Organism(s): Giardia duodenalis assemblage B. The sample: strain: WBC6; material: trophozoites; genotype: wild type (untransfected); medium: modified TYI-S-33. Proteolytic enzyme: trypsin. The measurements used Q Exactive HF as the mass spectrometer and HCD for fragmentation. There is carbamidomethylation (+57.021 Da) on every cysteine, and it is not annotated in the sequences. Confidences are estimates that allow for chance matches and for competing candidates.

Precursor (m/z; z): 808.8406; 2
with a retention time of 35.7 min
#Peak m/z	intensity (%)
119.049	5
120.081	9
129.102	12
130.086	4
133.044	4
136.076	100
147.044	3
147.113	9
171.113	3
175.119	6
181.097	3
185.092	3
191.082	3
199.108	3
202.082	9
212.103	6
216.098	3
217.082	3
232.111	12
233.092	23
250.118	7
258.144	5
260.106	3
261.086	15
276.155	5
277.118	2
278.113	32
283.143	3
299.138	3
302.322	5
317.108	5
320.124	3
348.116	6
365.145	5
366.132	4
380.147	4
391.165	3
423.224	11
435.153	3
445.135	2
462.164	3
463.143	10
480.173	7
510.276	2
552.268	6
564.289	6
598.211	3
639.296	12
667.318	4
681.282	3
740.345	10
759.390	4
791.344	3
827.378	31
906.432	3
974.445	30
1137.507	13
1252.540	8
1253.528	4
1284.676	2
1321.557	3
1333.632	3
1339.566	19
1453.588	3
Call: YNSDYFSTSEFEK
Confidence: confident
Other possibilities: n/a
PTMs: none
Calculated mass: 1615.6678 Da
Mass error: -0.7 ppm
Protein: Uncharacterized protein (QR46_1097, A0A132NXU5)
Location: 23-35
Taxon: Giardia duodenalis
Measured neutral mass: 1615.667 Da
Ions assigned: [(136.076, "Imm-Y"), (278.113, "b2"), (827.378, "y7"), (974.445, "y8"), (1339.566, "y11"), (261.086, "b2-NH3"), (1137.507, "y9"), (129.102, "y1-H2O"), (639.296, "y5"), (423.224, "y3"), (463.143, "b4-NH3"), (740.345, "y6"), (202.082, "internal NS"), (120.081, "Imm-F"), (147.113, "y1"), (1252.540, "y10"), (480.173, "b4"), (250.118, "a2"), (348.116, "b3-NH3"), (552.268, "y4"), (317.108, "internal NSD"), (258.144, "y2-H2O"), (365.145, "b3"), (276.155, "y2"), (130.086, "y1-NH3"), (366.132, "internal SDY"), (1321.557, "y11-H2O"), (260.106, "b2-H2O"), (462.164, "b4-H2O"), (217.082, "internal SE"), (277.118, "internal EF")]